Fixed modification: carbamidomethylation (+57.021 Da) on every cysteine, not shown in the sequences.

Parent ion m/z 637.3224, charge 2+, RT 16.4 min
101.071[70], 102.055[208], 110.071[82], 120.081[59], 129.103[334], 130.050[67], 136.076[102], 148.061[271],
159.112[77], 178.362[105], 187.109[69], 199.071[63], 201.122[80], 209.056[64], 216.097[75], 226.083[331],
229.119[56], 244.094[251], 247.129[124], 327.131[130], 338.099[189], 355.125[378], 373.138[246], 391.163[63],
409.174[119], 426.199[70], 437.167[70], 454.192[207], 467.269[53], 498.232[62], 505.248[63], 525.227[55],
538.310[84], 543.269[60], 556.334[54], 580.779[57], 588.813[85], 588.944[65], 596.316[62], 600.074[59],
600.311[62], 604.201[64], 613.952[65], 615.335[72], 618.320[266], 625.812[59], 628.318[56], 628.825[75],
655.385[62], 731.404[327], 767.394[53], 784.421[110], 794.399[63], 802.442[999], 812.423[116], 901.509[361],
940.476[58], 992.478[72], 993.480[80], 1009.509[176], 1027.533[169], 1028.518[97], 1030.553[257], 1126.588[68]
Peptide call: ENEVALRQSVE
ID confidence: confident, 99%
Elemental formula: C52H88N16O21; Mass error: -0.6 ppm; Intensity explained: 64%; Source protein: Keratin, type I cytoskeletal 10 (KRT10, P13645); Position in protein: 239-249; Species: Homo sapiens; Measured neutral mass: 1272.630 Da; Specificity: one end was not made by the enzyme; Residues the ladder does not order: E1-N2
Marked peaks: 101.071 is imm. Q, 102.055 is a1, 130.050 is y1-H2O, 148.061 is y1, 159.112 is int. SV-CO, 187.109 is int. SV, 216.097 is a2, 226.083 is b2-H2O, 229.119 is y2-H2O, 244.094 is b2, 247.129 is y2, 355.125 is b3-H2O, 373.138 is b3, 454.192 is b4-H2O, 525.227 is b5-H2O, 600.311 is y5-H2O, 618.320 is y5, 628.318 is parent-H2O++, 628.825 is parent-H2O++ isotope, 731.404 is y6, 784.421 is y7-H2O, 802.442 is y7, 812.423 is b7, 901.509 is y8, 940.476 is b8, 1009.509 is b9-H2O, 1030.553 is y9, 1126.588 is b10

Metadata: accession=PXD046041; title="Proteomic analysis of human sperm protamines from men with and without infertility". This sample is of Homo sapiens origin. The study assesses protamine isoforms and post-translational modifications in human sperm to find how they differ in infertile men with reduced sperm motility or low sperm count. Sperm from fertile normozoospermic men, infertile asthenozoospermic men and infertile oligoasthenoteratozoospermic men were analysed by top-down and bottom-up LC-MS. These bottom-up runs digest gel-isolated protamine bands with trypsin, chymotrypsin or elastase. The sample: material: sperm; extract: acid-extracted protamines, gel bands of protamine 1 and 2. Protease for the digest: chymotrypsin. The spectra were recorded on Orbitrap Fusion Lumos.